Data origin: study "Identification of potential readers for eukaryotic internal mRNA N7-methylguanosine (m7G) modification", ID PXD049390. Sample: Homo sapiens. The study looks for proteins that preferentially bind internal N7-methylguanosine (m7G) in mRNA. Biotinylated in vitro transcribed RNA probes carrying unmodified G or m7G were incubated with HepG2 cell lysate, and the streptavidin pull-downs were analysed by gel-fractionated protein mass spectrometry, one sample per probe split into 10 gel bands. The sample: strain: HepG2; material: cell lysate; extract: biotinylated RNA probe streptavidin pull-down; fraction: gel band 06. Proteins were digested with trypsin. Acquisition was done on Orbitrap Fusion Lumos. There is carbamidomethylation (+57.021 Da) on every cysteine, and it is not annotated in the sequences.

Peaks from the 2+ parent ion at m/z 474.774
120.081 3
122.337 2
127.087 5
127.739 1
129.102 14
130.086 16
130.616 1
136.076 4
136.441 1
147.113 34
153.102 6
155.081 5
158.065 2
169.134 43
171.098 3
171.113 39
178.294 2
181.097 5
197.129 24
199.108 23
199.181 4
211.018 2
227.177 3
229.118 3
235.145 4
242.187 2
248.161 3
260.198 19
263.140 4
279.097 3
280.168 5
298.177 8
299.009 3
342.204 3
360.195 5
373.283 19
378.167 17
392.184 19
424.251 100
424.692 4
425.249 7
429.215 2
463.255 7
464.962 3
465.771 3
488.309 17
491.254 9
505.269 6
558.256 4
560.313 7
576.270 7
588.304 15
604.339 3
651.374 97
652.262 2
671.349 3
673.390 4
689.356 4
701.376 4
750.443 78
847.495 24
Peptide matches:
- TPVYDLLK (99%)
Mods: none | Formula: C45H73N9O13 | Bonds covered: 7 of 7 | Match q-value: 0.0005 | Protein match: RISC-loading complex subunit TARBP2 (TARBP2, Q15633)
Peak assignments: y1-H2O at 129.102; y1-NH3 at 130.086; Y immonium at 136.076; y1 at 147.113; int. PV-CO at 169.134; a2 at 171.113; b2-H2O at 181.097; int. PV at 197.129; b2 at 199.108; int. LL-CO at 199.181; int. LL at 227.177; int. DL at 229.118; int. VY-CO at 235.145; y2-H2O at 242.187; y2 at 260.198; int. VY at 263.140; int. YD at 279.097; b3-H2O at 280.168; b3 at 298.177; int. DLL at 342.204; int. PVY at 360.195; y3 at 373.283; int. VYD at 378.167; int. YDL at 392.184; y7^2 at 424.251; precursor-H2O^2 at 465.771; y4 at 488.309; int. VYDL at 491.254; int. YDLL at 505.269; b5-H2O at 558.256; b5 at 576.270; int. PVYDL at 588.304; y5 at 651.374; b6-H2O at 671.349; b6 at 689.356; y6 at 750.443; y7 at 847.495